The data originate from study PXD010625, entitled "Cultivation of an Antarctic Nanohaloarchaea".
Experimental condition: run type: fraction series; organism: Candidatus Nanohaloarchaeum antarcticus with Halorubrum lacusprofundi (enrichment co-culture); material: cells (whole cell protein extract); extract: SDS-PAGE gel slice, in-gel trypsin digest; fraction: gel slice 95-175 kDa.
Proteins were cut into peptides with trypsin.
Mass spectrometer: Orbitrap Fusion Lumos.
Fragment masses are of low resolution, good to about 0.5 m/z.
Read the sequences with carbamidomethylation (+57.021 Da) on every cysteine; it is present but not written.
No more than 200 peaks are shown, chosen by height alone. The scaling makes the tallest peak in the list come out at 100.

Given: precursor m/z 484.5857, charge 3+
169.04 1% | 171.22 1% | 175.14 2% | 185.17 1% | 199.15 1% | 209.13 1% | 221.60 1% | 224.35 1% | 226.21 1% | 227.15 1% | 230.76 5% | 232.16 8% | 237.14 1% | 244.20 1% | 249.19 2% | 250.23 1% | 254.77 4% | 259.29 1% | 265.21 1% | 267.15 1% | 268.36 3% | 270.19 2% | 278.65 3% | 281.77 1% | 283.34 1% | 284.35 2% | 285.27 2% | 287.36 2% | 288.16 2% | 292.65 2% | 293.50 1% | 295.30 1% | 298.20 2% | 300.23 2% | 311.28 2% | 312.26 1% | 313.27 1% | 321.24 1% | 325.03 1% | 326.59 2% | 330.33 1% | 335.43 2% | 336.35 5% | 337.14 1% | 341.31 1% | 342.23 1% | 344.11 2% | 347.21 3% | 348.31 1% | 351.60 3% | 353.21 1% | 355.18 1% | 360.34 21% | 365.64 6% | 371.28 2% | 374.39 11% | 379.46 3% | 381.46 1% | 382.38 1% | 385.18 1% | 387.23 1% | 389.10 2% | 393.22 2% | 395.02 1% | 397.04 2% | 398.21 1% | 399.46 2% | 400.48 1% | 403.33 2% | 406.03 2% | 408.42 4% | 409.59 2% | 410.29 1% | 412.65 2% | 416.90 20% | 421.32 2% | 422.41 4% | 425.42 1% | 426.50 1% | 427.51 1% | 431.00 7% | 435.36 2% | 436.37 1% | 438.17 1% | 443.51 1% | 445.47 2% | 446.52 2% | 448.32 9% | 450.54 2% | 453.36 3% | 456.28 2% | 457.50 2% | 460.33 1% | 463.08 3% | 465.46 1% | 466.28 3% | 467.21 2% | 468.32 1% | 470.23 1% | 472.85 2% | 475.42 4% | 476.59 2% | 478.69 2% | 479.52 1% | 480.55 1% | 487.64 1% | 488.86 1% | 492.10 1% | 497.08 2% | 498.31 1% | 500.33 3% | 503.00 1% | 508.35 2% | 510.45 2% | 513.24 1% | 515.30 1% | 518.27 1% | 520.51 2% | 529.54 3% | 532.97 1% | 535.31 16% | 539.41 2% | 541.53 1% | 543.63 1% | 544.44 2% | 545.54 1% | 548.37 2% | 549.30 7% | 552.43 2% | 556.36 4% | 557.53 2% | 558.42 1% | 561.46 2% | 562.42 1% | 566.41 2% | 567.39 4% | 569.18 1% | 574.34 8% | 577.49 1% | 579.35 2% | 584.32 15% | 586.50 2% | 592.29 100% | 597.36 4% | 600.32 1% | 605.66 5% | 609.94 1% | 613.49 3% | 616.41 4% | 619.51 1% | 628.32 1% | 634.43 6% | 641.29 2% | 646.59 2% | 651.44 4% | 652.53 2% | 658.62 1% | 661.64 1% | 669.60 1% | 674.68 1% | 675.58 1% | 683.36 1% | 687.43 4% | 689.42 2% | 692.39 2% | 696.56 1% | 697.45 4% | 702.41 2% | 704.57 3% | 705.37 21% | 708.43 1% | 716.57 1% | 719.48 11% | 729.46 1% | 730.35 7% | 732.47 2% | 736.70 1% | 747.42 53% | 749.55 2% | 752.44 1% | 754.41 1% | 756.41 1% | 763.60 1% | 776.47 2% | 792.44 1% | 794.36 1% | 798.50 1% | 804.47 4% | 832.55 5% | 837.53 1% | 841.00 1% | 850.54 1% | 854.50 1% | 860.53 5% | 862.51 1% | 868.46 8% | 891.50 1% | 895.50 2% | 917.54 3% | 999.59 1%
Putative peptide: KRPAMYIGSTDGR, 0.99
Chemical formula: C61H102N20O19S; Theoretical neutral mass: 1450.7351 Da; Bond coverage: 9 of 12; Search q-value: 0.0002; Neutral mass: 1450.735 Da; Order taken from the database: K1-R2, P3-A4, G12-R13
Identified fragments: 232.16 y2, 347.21 y3, 448.32 y4, 535.31 y5, 592.29 y6, 705.37 y7, 868.46 y8, 500.33 y9^2, 285.27 b2, 453.36 b4, 747.42 b6, 374.39 b6^2, 860.53 b7, 917.54 b8, 574.34 y6-18, 584.32 b5 or y11^2